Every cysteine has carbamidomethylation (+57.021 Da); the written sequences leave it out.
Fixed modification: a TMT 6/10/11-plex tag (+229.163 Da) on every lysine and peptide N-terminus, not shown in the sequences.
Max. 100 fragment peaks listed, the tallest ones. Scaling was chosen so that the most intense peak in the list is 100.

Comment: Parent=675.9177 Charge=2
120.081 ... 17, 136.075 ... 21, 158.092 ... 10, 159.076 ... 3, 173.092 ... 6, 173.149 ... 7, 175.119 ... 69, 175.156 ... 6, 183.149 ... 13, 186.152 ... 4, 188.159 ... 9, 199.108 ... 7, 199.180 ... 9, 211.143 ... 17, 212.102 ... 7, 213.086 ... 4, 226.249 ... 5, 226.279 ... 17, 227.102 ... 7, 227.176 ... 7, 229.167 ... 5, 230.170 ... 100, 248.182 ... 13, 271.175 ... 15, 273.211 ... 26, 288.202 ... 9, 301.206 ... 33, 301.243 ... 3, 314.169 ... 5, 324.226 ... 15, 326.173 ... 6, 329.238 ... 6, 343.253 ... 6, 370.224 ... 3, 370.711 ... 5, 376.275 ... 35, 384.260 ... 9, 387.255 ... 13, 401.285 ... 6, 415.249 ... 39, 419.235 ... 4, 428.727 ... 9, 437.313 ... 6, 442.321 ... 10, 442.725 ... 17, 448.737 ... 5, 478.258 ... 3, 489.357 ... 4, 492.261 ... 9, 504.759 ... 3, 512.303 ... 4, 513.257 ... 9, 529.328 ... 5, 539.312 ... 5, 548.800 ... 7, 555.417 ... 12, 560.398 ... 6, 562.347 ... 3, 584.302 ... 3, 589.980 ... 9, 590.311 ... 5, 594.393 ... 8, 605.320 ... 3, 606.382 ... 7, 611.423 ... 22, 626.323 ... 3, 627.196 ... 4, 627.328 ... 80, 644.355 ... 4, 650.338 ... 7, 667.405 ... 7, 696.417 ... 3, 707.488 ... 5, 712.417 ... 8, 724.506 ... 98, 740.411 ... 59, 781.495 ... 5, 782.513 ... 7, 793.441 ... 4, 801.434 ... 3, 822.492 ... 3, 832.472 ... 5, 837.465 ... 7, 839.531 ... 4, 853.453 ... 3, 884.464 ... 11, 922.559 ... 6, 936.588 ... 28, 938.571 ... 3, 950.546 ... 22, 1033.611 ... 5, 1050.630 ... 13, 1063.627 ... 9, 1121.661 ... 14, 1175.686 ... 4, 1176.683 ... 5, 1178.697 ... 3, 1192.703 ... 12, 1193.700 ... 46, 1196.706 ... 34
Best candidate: ANPDLPILIR, 0.99
PTMs: only the fixed ones
Elemental formula: C59[13C]4H108N15[15N]O16
Theoretical neutral mass: 1349.8234 Da
Mass error: -1.9 ppm
Cleavages seen: 9 of 9
Protein's organism: Homo sapiens
Measured neutral mass: 1349.821 Da
Peak annotations: 158.09 = y1-NH3, 175.12 = y1, 183.15 = internal-LP-CO, 199.18 = internal-IL-CO, 211.14 = internal-LP, 212.10 = internal-NP, 213.09 = internal-PD, 227.18 = internal-IL, 230.17 = intact tag, 271.18 = y2-NH3, 273.21 = a1, 288.20 = y2, 301.21 = b1, 324.23 = internal-LPI, 326.17 = internal-PDL, 384.26 = y3-NH3, 387.26 = a2, 401.29 = y3, 415.25 = b2, 437.31 = internal-LPIL, 512.30 = b3, 594.39 = y5-NH3, 611.42 = y5, 627.33 = b4, 667.41 = precursor-NH3^2, 712.42 = a5, 724.51 = y6, 740.41 = b5, 837.47 = b6, 839.53 = y7, 922.56 = a7, 936.59 = y8, 950.55 = b7, 1033.61 = y9-NH3, 1050.63 = y9, 1063.63 = b8

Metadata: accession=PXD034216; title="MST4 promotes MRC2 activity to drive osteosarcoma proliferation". Taxon: Homo sapiens. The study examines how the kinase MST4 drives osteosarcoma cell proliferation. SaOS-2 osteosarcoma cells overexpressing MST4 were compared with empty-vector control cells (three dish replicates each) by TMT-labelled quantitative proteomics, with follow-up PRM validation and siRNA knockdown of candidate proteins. Cell pellets lysed in SDT buffer, FASP trypsin digestion, TMT 6-plex labelling, high-pH reverse-phase fractionation, nanoLC C18 separation, Orbitrap data-dependent top10 HCD acquisition in positive mode. Experimental condition: strain: SaOS-2; material: osteosarcoma cells; tmt mix: MST4 overexpression and empty vector control, three replicates each. Cleaved with trypsin. Measured on Orbitrap Fusion (HCD).